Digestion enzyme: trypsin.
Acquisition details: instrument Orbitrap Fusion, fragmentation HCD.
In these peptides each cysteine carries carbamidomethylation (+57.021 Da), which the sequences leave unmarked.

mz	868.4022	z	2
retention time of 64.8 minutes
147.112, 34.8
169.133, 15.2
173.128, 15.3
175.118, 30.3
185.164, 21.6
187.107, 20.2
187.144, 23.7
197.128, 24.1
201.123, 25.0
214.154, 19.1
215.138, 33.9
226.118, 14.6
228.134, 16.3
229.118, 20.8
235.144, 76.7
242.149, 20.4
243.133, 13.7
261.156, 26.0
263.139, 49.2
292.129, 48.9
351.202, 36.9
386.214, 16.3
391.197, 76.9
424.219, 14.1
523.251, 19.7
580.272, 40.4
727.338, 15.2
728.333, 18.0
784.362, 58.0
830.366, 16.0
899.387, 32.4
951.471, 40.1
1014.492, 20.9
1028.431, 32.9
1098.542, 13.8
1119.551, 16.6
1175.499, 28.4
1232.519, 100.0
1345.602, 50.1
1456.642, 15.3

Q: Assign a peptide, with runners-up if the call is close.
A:
- VYQLGFEDGFGGDGFK, 99%

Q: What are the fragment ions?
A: y1 = 147.11 | y3 = 351.20 | y5 = 523.25 | y6 = 580.27 | y7 = 727.34 | y8 = 784.36 | y9 = 899.39 | y10 = 1028.43 | y11 = 1175.50 | y12 = 1232.52 | y13 = 1345.60 | b2 = 263.14 | b3 = 391.20 | y14-NH3 = 1456.64 | y14-H2O++ = 728.33 | a2 = 235.14 | int. QL-CO = 214.15 | int. QL = 242.15 | int. YQ = 292.13

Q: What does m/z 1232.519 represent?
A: m/z 1232.519 is y12: the last 12 residues (GFEDGFGGDGFK), charge 1+.

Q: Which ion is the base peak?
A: Peak at m/z 1232.519, assigned y12: the last 12 residues (GFEDGFGGDGFK), charge 1+.

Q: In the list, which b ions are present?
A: b2 and b3.